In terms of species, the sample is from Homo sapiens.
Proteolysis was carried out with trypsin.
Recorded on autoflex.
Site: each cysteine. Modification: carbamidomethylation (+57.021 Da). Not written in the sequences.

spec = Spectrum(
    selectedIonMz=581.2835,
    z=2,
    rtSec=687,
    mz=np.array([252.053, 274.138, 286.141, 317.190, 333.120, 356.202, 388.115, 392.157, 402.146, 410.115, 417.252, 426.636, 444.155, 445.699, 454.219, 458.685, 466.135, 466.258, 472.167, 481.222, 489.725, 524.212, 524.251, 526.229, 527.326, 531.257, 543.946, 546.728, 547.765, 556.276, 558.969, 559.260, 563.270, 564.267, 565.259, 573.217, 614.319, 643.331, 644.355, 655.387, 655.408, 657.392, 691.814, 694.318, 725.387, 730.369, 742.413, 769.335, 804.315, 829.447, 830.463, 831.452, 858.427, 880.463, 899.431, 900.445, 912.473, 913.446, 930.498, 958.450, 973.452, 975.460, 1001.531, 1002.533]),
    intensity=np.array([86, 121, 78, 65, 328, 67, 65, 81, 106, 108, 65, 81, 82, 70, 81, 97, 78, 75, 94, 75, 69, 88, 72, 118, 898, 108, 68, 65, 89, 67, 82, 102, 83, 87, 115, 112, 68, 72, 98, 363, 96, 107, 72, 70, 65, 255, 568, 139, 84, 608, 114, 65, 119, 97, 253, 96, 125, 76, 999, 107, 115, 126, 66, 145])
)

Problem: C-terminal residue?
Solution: R (arginine).

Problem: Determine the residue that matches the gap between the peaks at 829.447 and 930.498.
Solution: Observed difference: 101.051. Matching residue: threonine (T). Residue mass: 101.048.

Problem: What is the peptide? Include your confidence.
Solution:
- CATSSQPLAAR [confident]

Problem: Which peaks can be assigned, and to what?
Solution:
* 930.50 = y9
* 527.33 = y5
* 829.45 = y8
* 742.41 = y7
* 655.39 = y6
* 333.12 = b3
* 912.47 = y9-H2O
* 402.15 = b4-H2O
* 1001.53 = y10
* 725.39 = y7-NH3
* 317.19 = y3